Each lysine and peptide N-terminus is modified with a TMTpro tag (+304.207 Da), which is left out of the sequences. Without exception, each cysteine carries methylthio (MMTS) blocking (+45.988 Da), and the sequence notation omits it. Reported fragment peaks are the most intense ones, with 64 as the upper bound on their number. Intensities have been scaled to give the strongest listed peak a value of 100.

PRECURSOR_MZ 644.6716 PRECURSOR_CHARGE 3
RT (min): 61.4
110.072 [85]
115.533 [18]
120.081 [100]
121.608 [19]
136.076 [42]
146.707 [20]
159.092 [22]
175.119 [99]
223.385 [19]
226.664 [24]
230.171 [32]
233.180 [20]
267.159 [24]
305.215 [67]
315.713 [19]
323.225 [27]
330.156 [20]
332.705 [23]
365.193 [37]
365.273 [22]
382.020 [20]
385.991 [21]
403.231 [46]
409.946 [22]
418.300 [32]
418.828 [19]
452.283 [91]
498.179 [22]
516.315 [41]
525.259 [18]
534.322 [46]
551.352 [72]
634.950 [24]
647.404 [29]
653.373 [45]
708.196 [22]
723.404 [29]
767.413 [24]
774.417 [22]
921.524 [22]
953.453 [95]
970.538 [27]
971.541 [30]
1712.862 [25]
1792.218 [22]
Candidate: FVGDDDVLNHILDR, almost certain, 99%
Elemental formula: C79[13C]7H135N21[15N]2O27
Monoisotopic mass: 1931.0073 Da
Explained intensity: 52%
Bond coverage: 9 of 13
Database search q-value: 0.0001
Cleavage: one end was not made by the enzyme
Stretches of unproven order: G3-D4, V7-L8, L12-D13
Peaks accounted for: 120.081 immonium F | 175.119 y1 | 953.453 b6 | 452.283 b1 | 110.072 immonium H | 551.352 b2 | 305.215 whole tag | 403.231 y3 | 653.373 y5 | 516.315 y4 | 365.193 int. LNH | 723.404 b4 | 767.413 y6

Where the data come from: Taxonomy: Homo sapiens. The digesting enzyme was trypsin. For these measurements the instrument was Orbitrap Exploris 480 and fragmentation was done by HCD.